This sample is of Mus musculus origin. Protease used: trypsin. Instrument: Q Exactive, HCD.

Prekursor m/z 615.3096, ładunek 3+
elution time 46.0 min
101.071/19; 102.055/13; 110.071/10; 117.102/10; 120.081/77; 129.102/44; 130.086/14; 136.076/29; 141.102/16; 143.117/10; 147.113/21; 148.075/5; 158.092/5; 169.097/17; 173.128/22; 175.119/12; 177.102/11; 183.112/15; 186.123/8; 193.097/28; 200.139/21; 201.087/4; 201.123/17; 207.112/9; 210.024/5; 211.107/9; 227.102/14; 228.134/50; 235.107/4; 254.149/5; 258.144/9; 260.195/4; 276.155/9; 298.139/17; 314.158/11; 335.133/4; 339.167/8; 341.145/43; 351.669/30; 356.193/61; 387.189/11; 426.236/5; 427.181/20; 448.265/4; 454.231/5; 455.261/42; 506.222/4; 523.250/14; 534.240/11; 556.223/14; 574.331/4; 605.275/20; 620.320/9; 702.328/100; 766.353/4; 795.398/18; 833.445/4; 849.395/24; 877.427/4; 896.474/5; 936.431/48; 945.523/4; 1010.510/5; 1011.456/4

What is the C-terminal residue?
K = lysine.

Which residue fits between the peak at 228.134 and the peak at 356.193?
The spacing comes out at 128.059. That corresponds to glutamine (Q), residue mass 128.059.

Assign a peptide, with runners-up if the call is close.
VQQVPENISFPAEEEK
How sure: 0.99

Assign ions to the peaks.
147.113 (y1), 276.155 (y2), 534.240 (y4), 605.275 (y5), 702.328 (y6), 351.669 (y6 2+), 849.395 (y7), 936.431 (y8), 228.134 (b2), 356.193 (b3), 455.261 (b4), 795.398 (b7), 129.102 (y1-H2O), 130.086 (y1-NH3), 258.144 (y2-H2O), 387.189 (y3-H2O), 211.107 (b2-NH3), 339.167 (b3-NH3), 200.139 (a2), 141.102 (int. PA-CO), 169.097 (int. PA), 173.128 (int. IS-CO), 183.112 (int. IS-H2O), 201.087 (int. AE), 201.123 (int. IS), 207.112 (int. SF-CO), 227.102 (int. PE), 235.107 (int. SF), 298.139 (int. PAE), 341.145 (int. PEN), 427.181 (int. PAEE), 454.231 (int. QVPE), 556.223 (int. PAEEE), 101.071 (imm. Q), 102.055 (imm. E), 120.081 (imm. F)